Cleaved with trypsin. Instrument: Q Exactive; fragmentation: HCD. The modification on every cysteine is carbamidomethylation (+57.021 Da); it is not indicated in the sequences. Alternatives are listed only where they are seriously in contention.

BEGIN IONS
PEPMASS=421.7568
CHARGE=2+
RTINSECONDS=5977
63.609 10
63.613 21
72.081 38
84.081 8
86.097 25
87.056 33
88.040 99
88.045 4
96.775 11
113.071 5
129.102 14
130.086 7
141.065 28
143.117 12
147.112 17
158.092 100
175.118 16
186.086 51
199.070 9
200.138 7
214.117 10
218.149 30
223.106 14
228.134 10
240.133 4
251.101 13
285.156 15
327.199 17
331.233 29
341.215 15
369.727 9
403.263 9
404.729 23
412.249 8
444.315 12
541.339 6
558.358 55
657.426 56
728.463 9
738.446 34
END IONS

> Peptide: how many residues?
Residue count: 8.

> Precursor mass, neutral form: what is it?
841.499 Da; that is (m/z − 1.00728) times 2.

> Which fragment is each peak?
y1 (147.112), y2 (218.149), y3 (331.233), y4 (444.315), y5 (558.358), y6 (657.426), y7 (728.463), b2 (186.086), b3 (285.156), y1-H2O (129.102), y1-NH3 (130.086), y2-H2O (200.138), a1 (87.056), a2 (158.092), internal VN (214.117), internal NI (228.134), internal VNI (327.199), internal NIL (341.215), immonium V (72.081), immonium K-NH3 (84.081), immonium L/I (86.097)

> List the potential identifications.
NAVNILAK
How sure: confident
Competing matches: none close